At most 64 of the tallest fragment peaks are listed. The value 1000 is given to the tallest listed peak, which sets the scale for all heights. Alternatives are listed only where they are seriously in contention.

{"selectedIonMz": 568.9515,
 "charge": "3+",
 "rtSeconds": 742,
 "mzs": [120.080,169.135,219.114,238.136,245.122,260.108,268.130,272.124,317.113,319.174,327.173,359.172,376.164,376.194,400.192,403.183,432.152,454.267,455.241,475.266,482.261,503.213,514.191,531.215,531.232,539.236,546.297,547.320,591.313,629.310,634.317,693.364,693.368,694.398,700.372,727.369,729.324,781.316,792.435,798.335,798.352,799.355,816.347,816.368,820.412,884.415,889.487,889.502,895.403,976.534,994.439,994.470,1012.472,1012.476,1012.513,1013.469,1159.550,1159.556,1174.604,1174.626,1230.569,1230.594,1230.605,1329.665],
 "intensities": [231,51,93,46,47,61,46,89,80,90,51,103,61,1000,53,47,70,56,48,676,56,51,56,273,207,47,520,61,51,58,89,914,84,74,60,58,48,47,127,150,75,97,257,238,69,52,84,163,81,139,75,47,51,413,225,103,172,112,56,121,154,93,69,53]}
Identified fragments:
m/z 319.174: y3
m/z 376.194: y4
m/z 475.266: y5
m/z 238.136: y5 2+
m/z 546.297: y6
m/z 693.368: y7
m/z 792.435: y8
m/z 889.487: y9
m/z 976.534: y10
m/z 1174.626: y12
m/z 272.124: b3
m/z 531.215: b5
m/z 729.324: b7
m/z 816.347: b8
m/z 1012.476: b10
m/z 1159.550: b11
m/z 1230.594: b12
m/z 1329.665: b13
m/z 245.122: y2-NH3
m/z 359.172: y4-NH3
m/z 514.191: b5-NH3
m/z 798.352: b8-H2O
m/z 895.403: b9-H2O
m/z 994.470: b10-H2O
m/z 219.114: int(FA)
m/z 260.108: int(MQ)
m/z 432.152: int(GDMQ)
m/z 482.261: int(PTSPV)
m/z 120.080: immonium F
Leading candidate: VGDMQPTSPVFAVGGSR, secure, 99%
Elemental formula: C73H117N21O24S
Monoisotopic mass: 1703.8301 Da
Intensity explained: 58%
Cleavages seen: 10 of 16
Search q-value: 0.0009
Measured neutral mass: 1703.833 Da

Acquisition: Sample origin: Pseudomonas syringae. The protein sample was treated with trypsin for digestion. Tandem mass spectra were obtained on TripleTOF 5600.